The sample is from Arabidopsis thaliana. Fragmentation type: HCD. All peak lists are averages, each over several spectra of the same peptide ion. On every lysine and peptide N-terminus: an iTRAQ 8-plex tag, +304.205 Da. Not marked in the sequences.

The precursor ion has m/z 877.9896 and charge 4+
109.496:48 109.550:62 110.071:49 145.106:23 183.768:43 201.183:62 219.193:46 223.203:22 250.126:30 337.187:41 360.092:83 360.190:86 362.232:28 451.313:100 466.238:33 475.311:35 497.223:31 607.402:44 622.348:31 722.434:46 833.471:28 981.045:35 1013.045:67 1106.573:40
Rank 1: GIM(+15.99)LGADQPVILHMLDIPPAAEALN(+0.98)GVK
Est. probability: 90%
Molecular formula: C143[13C]14H262N38[15N]2O45S2
Explained intensity: 46%
Cleavages seen: 9 of 27
Organism: Arabidopsis thaliana
Order not fixed by the main ion series: L4-Q8, P9-H13, M14-D16, I17-L24, G26-V27
Fragment annotation:
451.31 y1
607.40 y3
722.43 y4
362.23 b1
475.31 b2
622.35 b3
1106.57 b8
833.47 b13++
1013.05 b16++
337.19 internal-PPAA
110.07 immonium H